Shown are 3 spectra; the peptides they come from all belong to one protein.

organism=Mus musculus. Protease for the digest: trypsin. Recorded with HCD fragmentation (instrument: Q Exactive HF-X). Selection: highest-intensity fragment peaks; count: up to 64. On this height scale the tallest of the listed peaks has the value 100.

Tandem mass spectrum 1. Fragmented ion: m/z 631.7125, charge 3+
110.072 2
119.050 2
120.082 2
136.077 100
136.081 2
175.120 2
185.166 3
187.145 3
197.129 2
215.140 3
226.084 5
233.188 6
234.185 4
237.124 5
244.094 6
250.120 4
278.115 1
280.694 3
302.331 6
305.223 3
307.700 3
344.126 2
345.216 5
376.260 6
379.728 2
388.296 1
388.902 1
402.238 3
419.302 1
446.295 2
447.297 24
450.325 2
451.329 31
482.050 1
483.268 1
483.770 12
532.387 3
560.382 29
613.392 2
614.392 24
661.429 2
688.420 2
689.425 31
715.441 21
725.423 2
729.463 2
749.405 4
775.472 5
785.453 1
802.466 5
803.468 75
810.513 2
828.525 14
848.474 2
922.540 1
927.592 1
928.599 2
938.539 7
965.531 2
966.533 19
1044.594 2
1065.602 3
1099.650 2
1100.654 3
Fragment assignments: y1 +K[TMTpro] = 451.329 | y2 +Y = 614.392 | y2(2+) = 307.700 | y3 +T = 715.441 | y4 +L = 828.525 | y5 +V = 927.592 | b1 +[TMTpro]-A = 376.260 | b2 +A = 447.297 | b3 +I = 560.382 | b4 +E = 689.425 | b5 +N = 803.468 | b6 +Y = 966.533 | b7 +V = 1065.602 | y4-18 = 810.513 | b5-18 = 785.453 | a2 = 419.302 | a3 = 532.387 | a4 = 661.429 | a5 = 775.472 | a6 = 938.539 | internal-LT-28 = 187.145 | internal-LT-18 = 197.129 | internal-LT = 215.140 | internal-EN-18 = 226.084 | internal-EN = 244.094 | internal-NY-28 = 250.120 | internal-NY = 278.115 | immonium Y = 136.077 | y5 M+1 = 928.599
Top hit: [TMTpro]-AAIENYVLTYK[TMTpro]
Confidence in the match: 0.99

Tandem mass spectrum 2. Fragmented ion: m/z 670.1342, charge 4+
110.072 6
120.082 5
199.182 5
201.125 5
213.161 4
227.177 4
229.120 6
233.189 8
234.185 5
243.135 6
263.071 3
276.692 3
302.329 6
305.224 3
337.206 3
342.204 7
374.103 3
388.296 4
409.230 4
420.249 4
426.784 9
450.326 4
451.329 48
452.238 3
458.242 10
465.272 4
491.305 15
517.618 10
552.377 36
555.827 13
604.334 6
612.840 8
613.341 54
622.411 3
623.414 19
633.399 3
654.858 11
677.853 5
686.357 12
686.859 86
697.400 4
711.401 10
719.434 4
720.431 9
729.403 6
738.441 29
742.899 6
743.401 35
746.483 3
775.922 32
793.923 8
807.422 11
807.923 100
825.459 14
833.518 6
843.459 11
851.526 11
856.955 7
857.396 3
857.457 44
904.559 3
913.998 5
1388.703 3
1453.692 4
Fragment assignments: y1 +K[TMTpro] = 451.329 | y2 +T = 552.377 | y2(2+) = 276.692 | y3 +A = 623.414 | y4 +D = 738.441 | y5 +L = 851.526 | b1 +[TMTpro]-D = 420.249 | b2(2+) +K[TMTpro] = 426.784 | b3(2+) +E = 491.305 | b4(2+) +E = 555.827 | b5(2+) +D = 613.341 | b6(2+) +M[Oxidation] = 686.859 | b7(2+) +L = 743.401 | b8(2+) +E = 807.923 | b9(2+) +V = 857.457 | b10(2+) +L = 913.998 | y4-18 = 720.431 | y5-18 = 833.518 | y11-17(2+) = 775.922 | b5-18(2+) = 604.334 | b6-18(2+) = 677.853 | internal-LL-28 = 199.182 | internal-EV-28 = 201.125 | internal-VL = 213.161 | internal-LL = 227.177 | internal-EV = 229.120 | internal-LE = 243.135 | internal-DM[Oxidation] = 263.071 | internal-LEV = 342.204
Top hit: [TMTpro]-DK[TMTpro]EEDM[Oxidation]LEVLLDATK[TMTpro]
Confidence in the match: 0.99

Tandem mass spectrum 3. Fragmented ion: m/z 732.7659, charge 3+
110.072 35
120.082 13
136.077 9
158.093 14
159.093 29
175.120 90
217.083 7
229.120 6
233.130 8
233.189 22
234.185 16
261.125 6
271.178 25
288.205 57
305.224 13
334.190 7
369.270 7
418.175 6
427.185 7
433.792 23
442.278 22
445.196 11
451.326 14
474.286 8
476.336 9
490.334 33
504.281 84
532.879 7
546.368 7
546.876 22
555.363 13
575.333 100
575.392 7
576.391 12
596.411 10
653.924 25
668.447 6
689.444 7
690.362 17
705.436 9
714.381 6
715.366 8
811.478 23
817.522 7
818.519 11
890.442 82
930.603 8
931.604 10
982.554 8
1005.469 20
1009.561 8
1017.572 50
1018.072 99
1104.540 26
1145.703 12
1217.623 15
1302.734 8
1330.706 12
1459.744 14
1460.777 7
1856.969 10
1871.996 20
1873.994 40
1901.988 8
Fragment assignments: y1 +R = 175.120 | y2 +I = 288.205 | y3 +W = 474.286 | y4 +T = 575.333 | y5 +D = 690.362 | y7 +AE = 890.442 | y8 +D = 1005.469 | y9 +V = 1104.540 | y10 +I = 1217.623 | y11 +L = 1330.706 | y12 +E = 1459.744 | b2(2+) +[TMTpro]-K[TMTpro]E = 433.792 | b3(2+) +L = 490.334 | b4(2+) +I = 546.876 | b5(2+) +V = 596.411 | b6(2+) +D = 653.924 | b7(2+) +A = 689.444 | b9(2+) +ED = 811.478 | y1-17 = 158.093 | y2-17 = 271.178 | internal-DT = 217.083 | immonium W = 159.093
Top hit: [TMTpro]-K[TMTpro]ELIVDAEDTWIR
Confidence in the match: 0.99

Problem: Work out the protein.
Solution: Tenascin-R (Tnr, Q8BYI9).

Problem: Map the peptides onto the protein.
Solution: DKEEDMLEVLLDATK (812-826), AAIENYVLTYK (1066-1076), KELIVDAEDTWIR (1083-1095).

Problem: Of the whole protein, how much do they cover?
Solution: Residue count: 39 covered of 1358 total (3%).